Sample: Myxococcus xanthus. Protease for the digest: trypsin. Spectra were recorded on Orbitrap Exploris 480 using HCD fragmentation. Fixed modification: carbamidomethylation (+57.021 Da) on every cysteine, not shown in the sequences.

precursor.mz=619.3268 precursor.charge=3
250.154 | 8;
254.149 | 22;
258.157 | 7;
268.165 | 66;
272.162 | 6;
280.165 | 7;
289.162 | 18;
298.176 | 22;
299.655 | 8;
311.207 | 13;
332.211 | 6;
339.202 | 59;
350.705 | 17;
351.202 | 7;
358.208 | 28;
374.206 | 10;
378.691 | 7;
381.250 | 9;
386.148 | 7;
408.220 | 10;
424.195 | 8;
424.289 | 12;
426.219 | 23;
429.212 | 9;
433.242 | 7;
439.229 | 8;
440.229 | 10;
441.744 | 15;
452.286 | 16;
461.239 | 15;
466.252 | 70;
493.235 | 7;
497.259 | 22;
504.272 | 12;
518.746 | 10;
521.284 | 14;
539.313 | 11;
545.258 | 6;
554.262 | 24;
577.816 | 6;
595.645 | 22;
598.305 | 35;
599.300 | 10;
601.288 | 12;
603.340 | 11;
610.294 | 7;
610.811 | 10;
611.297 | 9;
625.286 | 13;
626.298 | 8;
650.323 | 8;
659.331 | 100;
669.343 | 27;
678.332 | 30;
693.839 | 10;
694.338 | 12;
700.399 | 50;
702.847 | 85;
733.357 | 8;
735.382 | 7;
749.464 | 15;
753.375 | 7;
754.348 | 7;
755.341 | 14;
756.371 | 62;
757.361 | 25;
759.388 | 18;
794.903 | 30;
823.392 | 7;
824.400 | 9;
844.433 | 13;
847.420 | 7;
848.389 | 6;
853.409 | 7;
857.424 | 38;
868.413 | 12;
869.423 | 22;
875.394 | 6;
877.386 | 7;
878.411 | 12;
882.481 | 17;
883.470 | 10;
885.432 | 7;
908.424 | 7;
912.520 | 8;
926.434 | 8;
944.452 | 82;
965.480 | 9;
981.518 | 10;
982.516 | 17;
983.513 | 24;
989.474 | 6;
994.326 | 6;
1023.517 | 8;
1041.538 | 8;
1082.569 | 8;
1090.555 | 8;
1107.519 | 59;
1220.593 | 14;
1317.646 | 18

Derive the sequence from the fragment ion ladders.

The precursor has m/z 619.3268 and charge 3+, which gives a neutral mass of 1854.959 Da.

y ladder as read from the C-terminus, with water plus a proton (19.018) as the base:
y(n) 289.162: +270.144 = a gap that may be N + R (this step gives no order)
y(n) 426.219: +137.057 = H
y(n) 497.259: +71.040 = A
y(n) 598.305: +101.046 = T
y(n) 669.343: +71.038 = A
y(n) 756.371: +87.028 = S
y(n) 857.424: +101.053 = T
y(n) 944.452: +87.028 = S
y(n) 1107.519: +163.067 = Y
y(n) 1220.593: +113.074 = L/I
y(n) 1317.646: +97.053 = P
Delta (MH+ - last y): 538.32 = an unassigned stretch

b series, read from the N-terminus, beginning at a proton (1.007):
b(n) 268.165: +267.158 = an unassigned stretch
b(n) 339.202: +71.037 = A
b(n) 452.286: +113.084 = L/I
b(n) 539.313: +87.027 = S
b(n) 749.464: +210.151 = a gap that may be L/I + P (this step gives no order)
b(n) 912.520: +163.056 = Y

Together the steps give (267.158 Da)ALSPLYSTSATAH(270.144 Da), with each open stretch written as its mass. I and L are not distinguished.

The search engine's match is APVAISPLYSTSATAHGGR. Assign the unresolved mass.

267.158: APV, 267.158 by calculation
270.144: GGR, 270.144 by calculation
Total: 1854.959 Da calculated, 1854.959 Da from the precursor.

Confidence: very high
Assigned peaks: 250.154 = b3-H2O+; 254.149 = internal-AIS-H2O; 268.165 = b3+; 272.162 = internal-AIS; 280.165 = internal-ISP-H2O; 289.162 = y3+; 298.176 = internal-ISP; 299.655 = y6++; 311.207 = a4+; 339.202 = b4+; 374.206 = internal-PLY; 378.691 = y8++; 381.250 = internal-PVAI; 424.289 = a5+; 426.219 = y4+; 429.212 = y9++; 452.286 = b5+; 461.239 = internal-SPLY; 497.259 = y5+; 539.313 = b6+; 545.258 = y11-H2O++; 554.262 = y11++; 595.645 = y18+++; 598.305 = y6+; 610.811 = y12++; 650.323 = y13-H2O++; 659.331 = y13++; 669.343 = y7+; 693.839 = y14-H2O++; 694.338 = y14-NH3++; 702.847 = y14++; 749.464 = b8+; 756.371 = y8+; 759.388 = y15++; 794.903 = y16++; 844.433 = y17++; 857.424 = y9+; 912.520 = b9+; 926.434 = y10-H2O+; 944.452 = y10+; 1107.519 = y11+; 1220.593 = y12+; 1317.646 = y13+